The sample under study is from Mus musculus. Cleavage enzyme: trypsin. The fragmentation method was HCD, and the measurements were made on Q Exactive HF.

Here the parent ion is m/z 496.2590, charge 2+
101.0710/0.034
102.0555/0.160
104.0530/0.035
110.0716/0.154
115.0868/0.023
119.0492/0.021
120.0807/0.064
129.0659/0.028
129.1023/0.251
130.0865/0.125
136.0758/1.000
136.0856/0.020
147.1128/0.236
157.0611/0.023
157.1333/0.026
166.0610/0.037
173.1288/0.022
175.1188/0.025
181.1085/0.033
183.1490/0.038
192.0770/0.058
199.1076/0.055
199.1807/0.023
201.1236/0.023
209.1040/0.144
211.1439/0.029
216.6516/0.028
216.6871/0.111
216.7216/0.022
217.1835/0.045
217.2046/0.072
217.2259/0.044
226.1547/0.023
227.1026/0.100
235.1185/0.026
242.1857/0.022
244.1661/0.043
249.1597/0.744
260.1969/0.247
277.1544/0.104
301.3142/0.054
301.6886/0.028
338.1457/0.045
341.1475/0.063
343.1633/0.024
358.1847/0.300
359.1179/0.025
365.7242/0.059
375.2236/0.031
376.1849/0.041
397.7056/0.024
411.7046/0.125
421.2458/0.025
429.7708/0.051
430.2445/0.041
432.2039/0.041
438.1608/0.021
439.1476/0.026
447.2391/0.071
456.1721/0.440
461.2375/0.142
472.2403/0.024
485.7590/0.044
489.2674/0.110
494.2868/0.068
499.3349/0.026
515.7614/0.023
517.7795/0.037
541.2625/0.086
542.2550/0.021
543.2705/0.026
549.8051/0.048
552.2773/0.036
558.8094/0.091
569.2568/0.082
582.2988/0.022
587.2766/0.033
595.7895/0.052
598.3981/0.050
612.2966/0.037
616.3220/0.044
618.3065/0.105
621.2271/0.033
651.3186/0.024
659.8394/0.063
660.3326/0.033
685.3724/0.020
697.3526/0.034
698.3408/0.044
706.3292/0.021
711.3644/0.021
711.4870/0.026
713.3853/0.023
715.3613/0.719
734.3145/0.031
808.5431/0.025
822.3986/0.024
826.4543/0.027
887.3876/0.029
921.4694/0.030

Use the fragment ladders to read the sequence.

Precursor: m/z 496.2590; charge: 2+; neutral mass: 990.503 Da.

With water plus a proton (19.018) as the starting point, the y ladder from the C-terminus reads:
y1 147.1128: +128.0950 = K
y2 260.1969: +113.0841 = L/I
y3 375.2236: +115.0267 = D
y4 489.2674: +114.0438 = N
y5 618.3065: +129.0391 = E
y6 715.3613: +97.0548 = P
Going from the last y ion to the whole peptide (MH+): 276.15 = perhaps L/I + Y (order unknown)

From these steps alone: <gap 276.15>PENDLK. Each L may be isoleucine.

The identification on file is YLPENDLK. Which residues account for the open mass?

- YL: calculated 276.147, observed 276.15
Peptide mass: 990.502 Da (calculated).

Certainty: 99%
Annotated peaks:
E immonium 102.0555
y1-H2O 129.1023
y1-NH3 130.0865
Y immonium 136.0758
y1 147.1128
internal-LP-CO 183.1490
internal-PE-CO 199.1076
internal-LP 211.1439
internal-PE 227.1026
y2-H2O 242.1857
a2 249.1597
y2 260.1969
b2 277.1544
internal-PEN 341.1475
internal-NDL 343.1633
y6++ 358.1847
internal-END 359.1179
y3 375.2236
internal-PEND 456.1721
y4-NH3 472.2403
y4 489.2674
internal-PENDL 569.2568
y5 618.3065
y6-H2O 697.3526
y6-NH3 698.3408
y6 715.3613